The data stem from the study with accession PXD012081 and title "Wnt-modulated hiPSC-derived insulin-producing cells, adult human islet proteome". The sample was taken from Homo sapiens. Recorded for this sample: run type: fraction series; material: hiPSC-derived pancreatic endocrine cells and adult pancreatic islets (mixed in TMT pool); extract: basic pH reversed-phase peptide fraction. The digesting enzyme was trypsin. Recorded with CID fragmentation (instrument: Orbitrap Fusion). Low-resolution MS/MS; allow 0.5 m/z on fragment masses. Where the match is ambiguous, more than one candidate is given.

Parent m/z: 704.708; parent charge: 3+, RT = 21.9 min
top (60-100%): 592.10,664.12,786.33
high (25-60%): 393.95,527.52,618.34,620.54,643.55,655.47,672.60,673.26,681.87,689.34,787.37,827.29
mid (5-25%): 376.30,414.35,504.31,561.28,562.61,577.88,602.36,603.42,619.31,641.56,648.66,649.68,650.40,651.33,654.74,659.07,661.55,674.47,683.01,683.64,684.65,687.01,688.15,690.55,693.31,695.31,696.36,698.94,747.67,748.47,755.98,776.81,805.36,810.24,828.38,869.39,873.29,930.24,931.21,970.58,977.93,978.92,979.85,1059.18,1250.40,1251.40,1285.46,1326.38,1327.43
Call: [TMT6plex]-RSEPQPEEGSPAGGQK[TMT6plex] - almost certain
Chemical formula: C83[13C]8H148N24[15N]2O31
Matched intensity: 56%
Backbone bonds with an ion: 11 of 15
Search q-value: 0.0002
Protein's organism: Homo sapiens
Neutral mass: 2111.102 Da
Identified fragments:
ion	m/z
b10²⁺	664.12
y6	786.33
b8²⁺	592.10
y4	618.34
y6²⁺	393.95
b7²⁺	527.52
b9²⁺	620.54
b5	827.29
y11²⁺	643.55
y5	689.34
y6 iso1	787.37
b3	602.36
y1	376.30
b10-H2O²⁺	654.74
b5²⁺	414.35
y4 iso1	619.31
y3	561.28
y13²⁺	755.98
b5 iso1	828.38
b13²⁺	776.81
b14²⁺	805.36
y7	873.29
y2	504.31
b15²⁺	869.39
y11	1285.46
b3 iso1	603.42
b5-NH3	810.24